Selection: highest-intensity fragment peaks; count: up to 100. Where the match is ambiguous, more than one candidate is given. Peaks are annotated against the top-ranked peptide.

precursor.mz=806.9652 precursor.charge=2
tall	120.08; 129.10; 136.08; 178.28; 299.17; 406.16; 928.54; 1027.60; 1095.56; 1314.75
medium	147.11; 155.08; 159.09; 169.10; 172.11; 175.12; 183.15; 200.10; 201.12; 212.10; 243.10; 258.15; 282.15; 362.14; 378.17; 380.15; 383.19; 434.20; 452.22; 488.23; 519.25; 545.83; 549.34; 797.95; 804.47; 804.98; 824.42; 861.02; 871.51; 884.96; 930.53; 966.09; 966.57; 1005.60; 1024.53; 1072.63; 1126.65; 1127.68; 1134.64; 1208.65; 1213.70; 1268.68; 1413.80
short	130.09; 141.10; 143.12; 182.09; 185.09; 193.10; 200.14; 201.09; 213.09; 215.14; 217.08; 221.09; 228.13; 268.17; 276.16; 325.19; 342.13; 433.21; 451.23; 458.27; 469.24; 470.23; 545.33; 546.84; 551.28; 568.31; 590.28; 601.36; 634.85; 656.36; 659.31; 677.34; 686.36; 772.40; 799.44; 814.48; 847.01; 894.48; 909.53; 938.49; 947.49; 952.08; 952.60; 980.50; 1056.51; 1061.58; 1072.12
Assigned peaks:
- 175.12: y1
- 814.48: y6
- 871.51: y7
- 928.54: y8
- 1027.60: y9
- 1126.65: y10
- 1213.70: y11
- 1314.75: y12
- 1413.80: y13
- 200.10: b2
- 299.17: b3
- 799.44: b9
- 182.09: b2-H2O
- 282.15: b3-NH3
- 383.19: b4-NH3
- 469.24: b5-H2O
- 470.23: b5-NH3
- 568.31: b6-H2O
- 172.11: a2
- 797.95: precursor-H2O^2
- 159.09: immonium W
What it could be:
1. QAVTSVVGGWLLNLR, 99%
Theoretical neutral mass: 1611.9097 Da; Intensity explained: 29%; Bond coverage: 9 of 14; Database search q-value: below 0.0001; Protein's organism: Mus musculus; Neutral mass: 1611.916 Da; Order not fixed by the main ion series: Q1-A2, W10-L14

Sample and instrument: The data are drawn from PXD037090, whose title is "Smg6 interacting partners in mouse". This sample is of Mus musculus origin. The sample: material: chromatoid body from testis; genotype: control (Smg6 floxed, Ngn3-Cre negative); extract: DDX4 immunoprecipitation (chromatoid body isolation). The proteins were cleaved with trypsin. Peptides were fragmented with HCD and the spectra were recorded on LTQ Orbitrap Elite.